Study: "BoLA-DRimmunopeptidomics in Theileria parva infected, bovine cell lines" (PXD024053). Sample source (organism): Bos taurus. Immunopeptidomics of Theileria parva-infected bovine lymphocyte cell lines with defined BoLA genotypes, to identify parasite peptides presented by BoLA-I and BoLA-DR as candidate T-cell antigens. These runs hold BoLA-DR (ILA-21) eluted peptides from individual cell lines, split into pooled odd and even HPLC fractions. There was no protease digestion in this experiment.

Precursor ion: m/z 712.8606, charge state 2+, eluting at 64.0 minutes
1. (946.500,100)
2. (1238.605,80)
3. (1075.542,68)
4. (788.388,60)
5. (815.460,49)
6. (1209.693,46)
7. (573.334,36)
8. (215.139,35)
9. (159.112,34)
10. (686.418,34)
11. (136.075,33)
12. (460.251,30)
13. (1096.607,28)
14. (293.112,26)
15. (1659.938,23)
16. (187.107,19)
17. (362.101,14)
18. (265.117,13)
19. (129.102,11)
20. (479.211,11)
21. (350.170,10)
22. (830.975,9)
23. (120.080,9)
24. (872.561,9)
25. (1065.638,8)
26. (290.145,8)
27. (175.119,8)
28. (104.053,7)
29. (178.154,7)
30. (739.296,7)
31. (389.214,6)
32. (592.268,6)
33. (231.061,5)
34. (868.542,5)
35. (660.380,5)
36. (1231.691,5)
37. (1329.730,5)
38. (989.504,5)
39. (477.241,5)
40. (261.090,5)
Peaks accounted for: y(1) 175.119, y(2) 290.145, y(3) 389.214, y(4) 460.251, y(5) 573.334, y(6) 686.418, y(7) 815.460, y(8) 946.500, y(9) 1075.542, y(10) 1238.605, b(2) 187.107, b(3) 350.170, b(4) 479.211, b(6) 739.296, a(2) 159.112, internal EM 261.090, internal YE-CO 265.117, internal YE 293.112, imm. M 104.053, imm. Y 136.075
Suggested sequence: SVYEMEILAVDR
Match probability: 99%
PTMs: none
Formula: C62H101N15O21S
Theoretical neutral mass: 1423.7017 Da
Error: +3.5 ppm
Bond coverage: 10 of 11
Protein's organism: Bos taurus
Measured neutral mass: 1423.707 Da
Looks chimeric with: DDMISTLKKISIPVDTSNR, 3+, precursor 711.71. Ions: b(2) 231.061, b(3) 362.101, y(4) 477.241, y(5) 592.268, y(7) 788.388